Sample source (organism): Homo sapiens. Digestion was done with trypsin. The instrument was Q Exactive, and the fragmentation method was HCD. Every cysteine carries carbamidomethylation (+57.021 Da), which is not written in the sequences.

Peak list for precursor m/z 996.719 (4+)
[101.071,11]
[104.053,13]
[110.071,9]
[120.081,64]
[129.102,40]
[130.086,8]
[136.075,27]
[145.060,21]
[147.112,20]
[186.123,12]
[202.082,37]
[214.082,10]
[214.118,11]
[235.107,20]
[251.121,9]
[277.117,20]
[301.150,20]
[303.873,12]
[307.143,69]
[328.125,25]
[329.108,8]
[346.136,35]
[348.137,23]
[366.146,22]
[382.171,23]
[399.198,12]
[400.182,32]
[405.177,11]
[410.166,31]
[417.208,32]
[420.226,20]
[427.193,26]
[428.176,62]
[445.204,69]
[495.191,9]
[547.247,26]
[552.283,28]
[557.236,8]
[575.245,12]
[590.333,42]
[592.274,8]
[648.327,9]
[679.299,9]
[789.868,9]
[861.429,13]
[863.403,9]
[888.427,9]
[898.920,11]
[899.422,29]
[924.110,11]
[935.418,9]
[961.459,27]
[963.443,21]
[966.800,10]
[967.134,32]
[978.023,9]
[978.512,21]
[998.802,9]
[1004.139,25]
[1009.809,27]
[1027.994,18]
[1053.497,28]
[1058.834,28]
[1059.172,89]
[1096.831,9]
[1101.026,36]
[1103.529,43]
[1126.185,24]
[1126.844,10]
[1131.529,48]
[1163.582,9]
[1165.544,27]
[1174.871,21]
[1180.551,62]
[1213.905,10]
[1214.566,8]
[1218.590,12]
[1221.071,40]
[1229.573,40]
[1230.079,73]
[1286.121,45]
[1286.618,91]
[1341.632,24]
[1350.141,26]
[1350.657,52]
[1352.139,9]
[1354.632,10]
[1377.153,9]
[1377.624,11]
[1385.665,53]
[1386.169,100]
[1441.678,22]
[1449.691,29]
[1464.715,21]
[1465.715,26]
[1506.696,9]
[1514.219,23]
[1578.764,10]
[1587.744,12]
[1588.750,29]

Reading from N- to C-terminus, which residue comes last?
K, that is, lysine.

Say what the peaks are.
y1 147.112, y2 307.143, y3 420.226, y5 590.333, y9^2+ 552.283, y10 1218.590, y13^2+ 789.868, y14^2+ 863.403, y15^2+ 898.920, y16^2+ 963.443, y18^2+ 1101.026, y19^2+ 1165.544, y20^2+ 1229.573, y21^2+ 1286.121, y22^2+ 1350.141, y23^2+ 1385.665, y23^3+ 924.110, y24^2+ 1449.691, y24^3+ 966.800, y25^2+ 1514.219, y25^3+ 1009.809, y26^2+ 1587.744, y26^3+ 1058.834, y28^3+ 1131.529, y29^3+ 1180.551, b2 145.060, b4 346.136, b5 445.204, b6 592.274, b7 679.299, y1-H2O 129.102, y1-NH3 130.086, y20-NH3^2+ 1221.071, y22-NH3^2+ 1341.632, y23-NH3^2+ 1377.153, b3-H2O 214.082, b4-H2O 328.125, b4-NH3 329.108, b5-H2O 427.193, b5-NH3 428.176, b6-NH3 575.245, a5 417.208, NV-CO internal 186.123, SN internal 202.082, NV internal 214.118, FS internal 235.107, FE internal 277.117, SNV internal 301.150, FSM-H2O internal 348.137, FSM internal 366.146, FEQ internal 405.177, SMFE internal 495.191, Q immonium 101.071, M immonium 104.053, F immonium 120.081, y24^3+ 13C 967.134, y26^3+ 13C 1059.172, y20^2+ 13C 1230.079, y21^2+ 13C 1286.618, y23^2+ 13C 1386.169

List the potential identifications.
GSSNVFSMFEQAQIQEFKEAFSCIDQNRDGIICK
Probability: 99%

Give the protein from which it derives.
Myosin regulatory light chain 2, atrial isoform (MYL7, Q01449), residues 21 to 54.

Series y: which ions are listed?
y1, y2, y3, y5, y9, y10, y13, y14, y15, y16, y18, y19, y20, y21, y22, y23, y24, y25, y26, y28 and y29.